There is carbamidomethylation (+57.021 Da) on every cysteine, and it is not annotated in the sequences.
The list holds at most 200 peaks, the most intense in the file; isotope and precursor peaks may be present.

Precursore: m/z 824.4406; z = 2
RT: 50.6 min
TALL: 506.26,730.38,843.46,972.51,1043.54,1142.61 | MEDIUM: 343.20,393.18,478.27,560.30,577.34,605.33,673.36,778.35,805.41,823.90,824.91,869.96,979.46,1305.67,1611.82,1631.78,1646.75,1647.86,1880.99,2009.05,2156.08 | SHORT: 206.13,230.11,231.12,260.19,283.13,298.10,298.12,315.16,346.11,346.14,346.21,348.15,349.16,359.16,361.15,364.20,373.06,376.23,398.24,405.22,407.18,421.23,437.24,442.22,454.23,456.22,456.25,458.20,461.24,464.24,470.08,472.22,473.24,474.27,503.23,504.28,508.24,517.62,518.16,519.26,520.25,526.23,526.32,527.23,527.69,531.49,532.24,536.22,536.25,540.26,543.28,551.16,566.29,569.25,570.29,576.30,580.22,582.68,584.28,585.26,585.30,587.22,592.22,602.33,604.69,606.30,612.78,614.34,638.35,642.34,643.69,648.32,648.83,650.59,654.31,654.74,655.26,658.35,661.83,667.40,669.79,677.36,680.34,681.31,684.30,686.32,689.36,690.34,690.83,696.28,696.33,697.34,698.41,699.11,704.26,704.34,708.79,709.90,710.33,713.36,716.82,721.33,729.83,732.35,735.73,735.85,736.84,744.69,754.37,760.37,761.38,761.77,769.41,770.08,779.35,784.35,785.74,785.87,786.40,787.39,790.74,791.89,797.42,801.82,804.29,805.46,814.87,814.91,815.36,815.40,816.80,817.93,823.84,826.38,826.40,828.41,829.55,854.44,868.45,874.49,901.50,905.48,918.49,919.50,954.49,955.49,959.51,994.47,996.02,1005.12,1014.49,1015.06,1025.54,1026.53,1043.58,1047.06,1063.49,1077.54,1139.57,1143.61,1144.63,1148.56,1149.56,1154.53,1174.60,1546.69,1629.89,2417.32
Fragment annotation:
m/z 346.21: y3 +AQK
m/z 474.27: y4 +Q
m/z 602.33: y5 +Q
m/z 673.36: y6 +A
m/z 730.38: y7 +G
m/z 843.46: y8 +I
m/z 972.51: y9 +E
m/z 1043.54: y10 +A
m/z 1142.61: y11 +V
m/z 1305.67: y12 +Y
m/z 230.11: b3 +TGA
m/z 343.20: b4 +L
m/z 506.26: b5 +Y
m/z 605.33: b6 +V
m/z 805.41: b8 +AE
m/z 918.49: b9 +I
m/z 1174.60: b12 +GAQ
m/z 456.25: y4-H2O
m/z 585.30: y5-NH3
m/z 713.36: y7-NH3
m/z 954.49: y9-H2O
m/z 1025.54: y10-H2O
m/z 658.35: b7-H2O
m/z 787.39: b8-H2O
m/z 1647.86: prec
m/z 456.22: int(QQAQ)
m/z 919.50: b9 iso1
m/z 955.49: y9-H2O iso1
m/z 1143.61: y11 iso1
Possible peptides: {"TGALYVAEIGAQQAQK": 0.99}
PTMs: none; Elemental formula: C72H118N20O24; Theoretical neutral mass: 1646.8628 Da; Explained intensity: 38%; Bonds covered: 11 of 15

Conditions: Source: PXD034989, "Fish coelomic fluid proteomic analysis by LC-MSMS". The proteins underwent trypsin digestion. Analysis was carried out on timsTOF Pro.